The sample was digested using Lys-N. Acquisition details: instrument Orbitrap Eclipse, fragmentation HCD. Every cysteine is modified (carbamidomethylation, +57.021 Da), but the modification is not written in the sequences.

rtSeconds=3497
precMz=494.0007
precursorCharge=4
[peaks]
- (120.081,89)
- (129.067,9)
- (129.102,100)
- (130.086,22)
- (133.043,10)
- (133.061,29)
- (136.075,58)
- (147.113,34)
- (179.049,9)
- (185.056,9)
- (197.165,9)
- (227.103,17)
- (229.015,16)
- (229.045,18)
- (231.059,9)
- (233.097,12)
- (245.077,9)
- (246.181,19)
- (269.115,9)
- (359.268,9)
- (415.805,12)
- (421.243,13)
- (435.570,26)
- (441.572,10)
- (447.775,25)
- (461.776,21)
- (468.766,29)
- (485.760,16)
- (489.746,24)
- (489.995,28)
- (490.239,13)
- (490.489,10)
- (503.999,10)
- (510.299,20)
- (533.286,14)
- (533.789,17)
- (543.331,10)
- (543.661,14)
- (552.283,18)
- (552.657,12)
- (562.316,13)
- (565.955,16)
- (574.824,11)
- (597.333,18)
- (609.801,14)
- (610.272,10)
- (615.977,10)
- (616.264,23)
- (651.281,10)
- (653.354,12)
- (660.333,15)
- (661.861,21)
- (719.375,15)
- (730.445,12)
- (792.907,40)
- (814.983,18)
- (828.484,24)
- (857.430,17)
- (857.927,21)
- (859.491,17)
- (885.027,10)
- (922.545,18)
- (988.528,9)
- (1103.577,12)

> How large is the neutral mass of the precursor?
Mass (neutral) 1971.974 Da, computed as (m/z − 1.00728) × 4.

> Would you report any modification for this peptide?
Modifications to report: none.

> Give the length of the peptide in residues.
Length: 15 residues.

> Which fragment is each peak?
  269.115 y2 +SY
  468.766 y7++
  533.286 y8++ +E
  597.333 y9++ +K
  661.861 y10++ +E
  441.572 y10+++
  719.375 y11++ +D
  792.907 y12++ +F
  857.430 y13++ +E
  651.281 b5
  653.354 y10-NH3++
  489.746 prec-NH3++++
  120.081 imm(F)
  136.075 imm(Y)
  489.995 prec-NH3++++ 13C
  533.789 y8++ 13C
  857.927 y13++ 13C

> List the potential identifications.
KMEFDEKELRREISY
Probability: 99%

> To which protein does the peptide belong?
Dynamin-1 (DNM1, Q05193), residues 376 to 390.

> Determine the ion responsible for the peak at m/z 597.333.
The ion y9++ gives the peak at m/z 597.333; it corresponds to the last 9 residues (KELRREISY), charge 2+.

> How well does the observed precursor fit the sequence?
We calculate m/z 494.0004, so the error is +0.6 ppm.